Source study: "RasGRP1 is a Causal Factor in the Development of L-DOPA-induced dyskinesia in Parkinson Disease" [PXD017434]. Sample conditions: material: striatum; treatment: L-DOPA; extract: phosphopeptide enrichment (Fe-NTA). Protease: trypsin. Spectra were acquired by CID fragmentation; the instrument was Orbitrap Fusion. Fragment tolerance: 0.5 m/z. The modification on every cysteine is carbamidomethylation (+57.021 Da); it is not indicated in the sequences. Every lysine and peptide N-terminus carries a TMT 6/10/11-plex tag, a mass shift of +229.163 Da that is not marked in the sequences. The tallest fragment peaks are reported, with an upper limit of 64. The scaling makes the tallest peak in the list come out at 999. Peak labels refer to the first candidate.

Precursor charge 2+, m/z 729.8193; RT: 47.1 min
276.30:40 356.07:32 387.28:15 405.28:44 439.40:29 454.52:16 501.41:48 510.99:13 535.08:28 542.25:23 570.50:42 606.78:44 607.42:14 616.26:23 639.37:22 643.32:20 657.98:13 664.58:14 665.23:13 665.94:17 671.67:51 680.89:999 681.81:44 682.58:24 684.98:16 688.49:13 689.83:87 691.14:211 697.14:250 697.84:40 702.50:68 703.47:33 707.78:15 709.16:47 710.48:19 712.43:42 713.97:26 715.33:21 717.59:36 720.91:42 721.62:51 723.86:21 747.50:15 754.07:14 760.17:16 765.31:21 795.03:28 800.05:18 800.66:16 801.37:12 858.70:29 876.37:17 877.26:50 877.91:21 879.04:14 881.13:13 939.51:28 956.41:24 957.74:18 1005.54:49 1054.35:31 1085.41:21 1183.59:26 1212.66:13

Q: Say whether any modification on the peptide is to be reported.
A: Yes. Reportable: phosphorylation on S2.

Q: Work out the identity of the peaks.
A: 276.30 y(2); 405.28 y(3); 680.89 p-H3PO4(2+); 712.43 b(4); 720.91 p-H2O(2+); 939.51 b(6); 956.41 b(7)-H3PO4; 1005.54 y(8); 1054.35 b(7); 1085.41 b(8)-H3PO4; 1183.59 b(8)

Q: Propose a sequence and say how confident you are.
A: GS(+79.97)EENLDETR
Confidence in the match: 99%

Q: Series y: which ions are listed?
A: y2, y3 and y8.

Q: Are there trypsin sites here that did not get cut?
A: Missed cleavages: none.